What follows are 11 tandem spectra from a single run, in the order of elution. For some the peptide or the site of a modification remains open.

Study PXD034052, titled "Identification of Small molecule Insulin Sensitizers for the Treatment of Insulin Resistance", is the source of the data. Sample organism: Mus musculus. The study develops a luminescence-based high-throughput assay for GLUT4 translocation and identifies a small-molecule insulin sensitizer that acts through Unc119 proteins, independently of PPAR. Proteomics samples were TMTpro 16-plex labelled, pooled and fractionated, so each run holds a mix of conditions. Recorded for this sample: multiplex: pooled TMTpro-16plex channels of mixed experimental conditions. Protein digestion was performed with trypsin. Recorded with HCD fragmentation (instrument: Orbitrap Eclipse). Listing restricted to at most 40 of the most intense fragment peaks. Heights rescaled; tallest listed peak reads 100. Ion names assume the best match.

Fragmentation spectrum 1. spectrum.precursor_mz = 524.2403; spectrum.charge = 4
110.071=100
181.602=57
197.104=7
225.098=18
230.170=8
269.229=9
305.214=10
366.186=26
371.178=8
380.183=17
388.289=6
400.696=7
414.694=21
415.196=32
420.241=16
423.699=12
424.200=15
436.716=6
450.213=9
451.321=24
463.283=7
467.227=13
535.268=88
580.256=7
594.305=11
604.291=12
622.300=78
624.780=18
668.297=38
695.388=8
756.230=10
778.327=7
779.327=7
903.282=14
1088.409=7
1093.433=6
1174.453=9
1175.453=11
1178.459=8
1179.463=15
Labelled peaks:
* 110.071 = H immonium
* 535.268 = b2
* 622.300 = b3
* 668.297 = y9^2
* 415.196 = y4-NH3^2
* 451.321 = y1
* 414.694 = b5-H2O^2
* 225.098 = internal SH
* 380.183 = b4^2
* 420.241 = b1
* 467.227 = y5^2
* 604.291 = b3-H2O
* 423.699 = b5^2
* 594.305 = a3
* 305.214 = whole tag
* 450.213 = b6-H2O^2
* 695.388 = y3
* 371.178 = b4-H2O^2
* 197.104 = internal SH-CO
* 580.256 = y7-H2O^2
Matches:
1. [TMTpro]-DDSHSAEDSEDEK[TMTpro] and a sodium ion in place of a proton (+21.982 Da), position not fixed by the fragments	high
Protein: Nuclear ubiquitous casein and cyclin-dependent kinase substrate 1 (Nucks1, Q80XU3)

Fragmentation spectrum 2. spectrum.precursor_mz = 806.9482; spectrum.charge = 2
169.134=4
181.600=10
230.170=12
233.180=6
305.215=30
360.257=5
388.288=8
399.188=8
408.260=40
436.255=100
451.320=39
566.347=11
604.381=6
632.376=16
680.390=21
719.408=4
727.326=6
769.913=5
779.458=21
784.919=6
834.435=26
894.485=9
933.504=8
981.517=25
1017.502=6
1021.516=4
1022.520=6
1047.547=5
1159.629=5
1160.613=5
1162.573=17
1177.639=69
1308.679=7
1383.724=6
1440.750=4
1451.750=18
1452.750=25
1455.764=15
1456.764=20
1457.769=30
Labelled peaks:
* 436.255 = b1
* 1177.639 = y8
* 408.260 = a1
* 451.320 = y1
* 305.215 = whole tag
* 834.435 = b5
* 981.517 = y6
* 680.390 = y3
* 779.458 = y4
* 1162.573 = b8
* 632.376 = b3
* 566.347 = y2
* 894.485 = y5
* 933.504 = b6
* 399.188 = internal PVSD
* 604.381 = a3
* 1047.547 = b7
* 1159.629 = y8-H2O
* 1160.613 = y8-NH3
* 719.408 = b4
Matches:
1. [TMTpro]-MPVSDVNDK[TMTpro]	very high
PTMs: a TMTpro tag on the N-terminus and a TMTpro tag on K9
Precursor mass error: +1.9 ppm
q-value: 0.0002
Protein: Amidophosphoribosyltransferase (Ppat, Q8CIH9)

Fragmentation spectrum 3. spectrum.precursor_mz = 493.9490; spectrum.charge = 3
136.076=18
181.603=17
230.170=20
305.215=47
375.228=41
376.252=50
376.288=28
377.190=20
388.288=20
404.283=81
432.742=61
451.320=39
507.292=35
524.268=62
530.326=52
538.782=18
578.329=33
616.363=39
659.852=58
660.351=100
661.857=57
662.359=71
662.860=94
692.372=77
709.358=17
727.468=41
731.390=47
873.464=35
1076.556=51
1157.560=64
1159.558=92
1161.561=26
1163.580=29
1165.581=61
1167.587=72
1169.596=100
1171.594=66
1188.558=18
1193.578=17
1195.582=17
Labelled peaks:
* 404.283 = b1
* 432.742 = y4^2
* 1076.556 = y6
* 305.215 = whole tag
* 727.468 = y3
* 451.320 = y1
* 616.363 = b3
* 376.288 = a1
* 136.076 = Y immonium
* 538.782 = y6^2
Matches:
1. [TMTpro]-VPDDIYK[TMTpro] and a sodium ion in place of a proton (+21.982 Da), position not fixed by the fragments	high
Protein: 26S proteasome non-ATPase regulatory subunit 2 (Psmd2, Q8VDM4)

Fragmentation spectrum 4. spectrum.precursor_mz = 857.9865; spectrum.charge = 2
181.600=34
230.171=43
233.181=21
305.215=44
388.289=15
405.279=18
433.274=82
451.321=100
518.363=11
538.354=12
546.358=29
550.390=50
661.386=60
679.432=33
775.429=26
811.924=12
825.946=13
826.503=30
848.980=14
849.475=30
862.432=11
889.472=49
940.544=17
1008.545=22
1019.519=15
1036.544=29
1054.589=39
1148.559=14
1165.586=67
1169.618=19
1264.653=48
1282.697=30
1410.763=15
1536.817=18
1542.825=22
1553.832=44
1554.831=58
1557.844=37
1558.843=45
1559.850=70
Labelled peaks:
* 451.321 = y1
* 433.274 = b1
* 1165.586 = b7
* 661.386 = b3
* 550.390 = y2
* 889.472 = b5
* 1264.653 = b8
* 305.215 = whole tag
* 1054.589 = y6
* 679.432 = y3
* 849.475 = precursor-NH3^2
* 1282.697 = y8
* 826.503 = y4
* 1036.544 = b6
* 546.358 = b2
* 775.429 = b4
* 1008.545 = a6
* 1169.618 = y7
* 405.279 = a1
* 940.544 = y5
* 1019.519 = b6-NH3
* 1148.559 = b7-NH3
* 848.980 = precursor-H2O^2
* 518.363 = a2
Matches:
1. [TMTpro]-QLDNNFEVK[TMTpro]	very high
PTMs: a TMTpro tag on the N-terminus and a TMTpro tag on K9
Precursor mass error: +2.2 ppm
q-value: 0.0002
Protein: Pre-mRNA-processing factor 19 (Prpf19, Q99KP6)

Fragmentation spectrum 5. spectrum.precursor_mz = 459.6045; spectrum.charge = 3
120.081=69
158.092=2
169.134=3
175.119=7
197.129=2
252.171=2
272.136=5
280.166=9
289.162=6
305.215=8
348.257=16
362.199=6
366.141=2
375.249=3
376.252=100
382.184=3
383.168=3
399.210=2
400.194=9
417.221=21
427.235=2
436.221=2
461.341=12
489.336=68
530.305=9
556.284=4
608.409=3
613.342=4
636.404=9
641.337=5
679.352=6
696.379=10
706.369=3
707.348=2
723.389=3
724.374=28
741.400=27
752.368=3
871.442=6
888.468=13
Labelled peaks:
* 376.252 = b1
* 120.081 = F immonium
* 489.336 = b2
* 724.374 = y6-NH3
* 741.400 = y6
* 417.221 = y3
* 348.257 = a1
* 888.468 = y7
* 461.341 = a2
* 636.404 = b3
* 400.194 = y3-NH3
* 530.305 = y4
* 305.215 = whole tag
* 175.119 = y1
* 289.162 = y2
* 871.442 = y7-NH3
* 362.199 = y6-H2O^2
* 272.136 = y2-NH3
* 613.342 = y5
* 169.134 = internal T[Dehydrated]I-CO
* 723.389 = y6-H2O
* 608.409 = a3
* 399.210 = y3-H2O
* 436.221 = y7-NH3^2
* 197.129 = internal T[Dehydrated]I
* 158.092 = y1-NH3
Matches:
1. [TMTpro]-AIFQT[Dehydrated]IQNR	high
PTMs: a TMTpro tag on the N-terminus and dehydration on T5
Precursor mass error: +1.4 ppm
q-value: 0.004
Protein: Importin-7 (Ipo7, Q9EPL8)

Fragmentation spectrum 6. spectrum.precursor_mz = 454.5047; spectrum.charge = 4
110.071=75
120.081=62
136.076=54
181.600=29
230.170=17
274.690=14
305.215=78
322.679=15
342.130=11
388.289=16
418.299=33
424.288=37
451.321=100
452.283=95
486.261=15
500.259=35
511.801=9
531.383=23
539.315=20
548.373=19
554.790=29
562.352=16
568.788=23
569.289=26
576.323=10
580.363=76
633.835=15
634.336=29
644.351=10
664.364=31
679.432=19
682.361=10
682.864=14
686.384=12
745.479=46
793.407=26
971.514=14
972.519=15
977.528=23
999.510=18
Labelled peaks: no assignments
Matches: none found

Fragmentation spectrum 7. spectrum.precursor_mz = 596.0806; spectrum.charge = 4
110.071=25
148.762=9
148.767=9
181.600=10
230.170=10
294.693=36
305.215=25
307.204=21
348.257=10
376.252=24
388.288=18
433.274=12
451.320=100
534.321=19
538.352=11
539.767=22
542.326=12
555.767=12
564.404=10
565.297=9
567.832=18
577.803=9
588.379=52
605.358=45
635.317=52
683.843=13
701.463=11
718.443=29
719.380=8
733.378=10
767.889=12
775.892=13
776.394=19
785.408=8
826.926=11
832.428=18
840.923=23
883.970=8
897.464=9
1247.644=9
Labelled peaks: no assignments
Matches: unidentified

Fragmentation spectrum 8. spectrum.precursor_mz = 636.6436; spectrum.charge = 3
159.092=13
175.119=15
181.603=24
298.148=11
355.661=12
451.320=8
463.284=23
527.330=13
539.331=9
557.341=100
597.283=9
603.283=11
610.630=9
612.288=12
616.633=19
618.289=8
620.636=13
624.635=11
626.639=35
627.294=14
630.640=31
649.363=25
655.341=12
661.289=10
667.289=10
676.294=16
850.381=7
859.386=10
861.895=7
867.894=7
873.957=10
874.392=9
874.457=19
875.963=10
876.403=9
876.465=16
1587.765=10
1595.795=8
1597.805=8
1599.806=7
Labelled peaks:
* 557.341 = y5
* 630.640 = precursor-H2O^3
* 649.363 = b3
* 463.284 = b2
* 175.119 = y1
* 159.092 = W immonium
* 355.661 = y6^2
* 539.331 = y5-H2O
Matches:
1. [TMTpro]-SAWLSGYEDPVVSR plus a calcium ion in place of two protons (+37.947 Da), site not determined	low

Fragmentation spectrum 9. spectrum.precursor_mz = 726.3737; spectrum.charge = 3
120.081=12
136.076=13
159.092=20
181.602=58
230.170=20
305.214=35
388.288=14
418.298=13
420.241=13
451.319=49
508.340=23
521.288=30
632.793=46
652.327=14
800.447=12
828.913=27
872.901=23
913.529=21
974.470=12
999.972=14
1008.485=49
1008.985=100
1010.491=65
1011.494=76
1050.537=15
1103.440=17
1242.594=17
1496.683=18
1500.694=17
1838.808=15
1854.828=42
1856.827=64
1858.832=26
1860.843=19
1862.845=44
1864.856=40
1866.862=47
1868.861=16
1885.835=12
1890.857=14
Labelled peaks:
* 1011.494 = b6-H2O M+1
* 1010.491 = b6-H2O
* 451.319 = y1
* 305.214 = whole tag
* 521.288 = b2
* 828.913 = y11^2
* 508.340 = y2
* 913.529 = y5
* 1050.537 = y6
* 652.327 = b3
* 136.076 = Y immonium
* 120.081 = F immonium
* 800.447 = y4
Matches:
1. [TMTpro]-TDMFQTVDLYEGK[TMTpro] plus a sodium ion in place of a proton (+21.982 Da), site not determined	high
Protein: Transgelin (Tagln, P37804)

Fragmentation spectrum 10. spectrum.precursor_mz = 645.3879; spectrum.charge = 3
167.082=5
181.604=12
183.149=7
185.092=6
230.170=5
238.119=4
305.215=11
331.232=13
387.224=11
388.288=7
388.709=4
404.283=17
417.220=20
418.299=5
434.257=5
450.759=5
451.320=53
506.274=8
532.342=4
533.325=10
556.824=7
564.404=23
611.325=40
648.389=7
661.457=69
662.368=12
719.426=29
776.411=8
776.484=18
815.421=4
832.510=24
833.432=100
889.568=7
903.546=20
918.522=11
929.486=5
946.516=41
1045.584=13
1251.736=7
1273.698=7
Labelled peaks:
* 833.432 = b5
* 661.457 = y3
* 451.320 = y1
* 946.516 = b6
* 564.404 = y2
* 776.484 = y4
* 404.283 = b1
* 1045.584 = b7
* 331.232 = y3^2
* 662.368 = b3
* 305.215 = whole tag
* 918.522 = a6
* 533.325 = b2
* 776.411 = b4
* 1273.698 = b9
* 889.568 = y5
* 929.486 = b6-NH3
* 815.421 = b5-H2O
Matches:
1. [TMTpro]-VEENGIVLDPLK[TMTpro]	very high
PTMs: a TMTpro tag on the N-terminus and a TMTpro tag on K12
Precursor mass error: +1.9 ppm
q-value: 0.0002
Protein: Ceramide transfer protein (Cert1, Q9EQG9)

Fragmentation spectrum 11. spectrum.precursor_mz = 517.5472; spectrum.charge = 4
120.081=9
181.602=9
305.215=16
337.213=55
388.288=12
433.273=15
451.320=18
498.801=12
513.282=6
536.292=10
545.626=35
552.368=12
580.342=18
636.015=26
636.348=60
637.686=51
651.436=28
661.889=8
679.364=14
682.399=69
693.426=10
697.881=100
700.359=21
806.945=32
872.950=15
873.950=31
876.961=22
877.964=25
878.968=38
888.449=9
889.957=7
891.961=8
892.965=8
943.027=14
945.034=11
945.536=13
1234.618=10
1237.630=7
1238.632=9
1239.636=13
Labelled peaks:
* 651.436 = y3
* 700.359 = b8-NH3^2
* 580.342 = b2
* 451.320 = y1
* 305.215 = whole tag
* 433.273 = b1
* 679.364 = y8-NH3^2
* 498.801 = b5^2
* 552.368 = y2
* 693.426 = b3
* 536.292 = y6^2
* 120.081 = F immonium
Matches:
1. [TMTpro]-QFLFRPWDVTK[TMTpro], carrying a sodium ion in place of a proton (+21.982 Da) at an undetermined site	high
Protein: Ubiquitin-like modifier-activating enzyme 1 (Uba1, Q02053)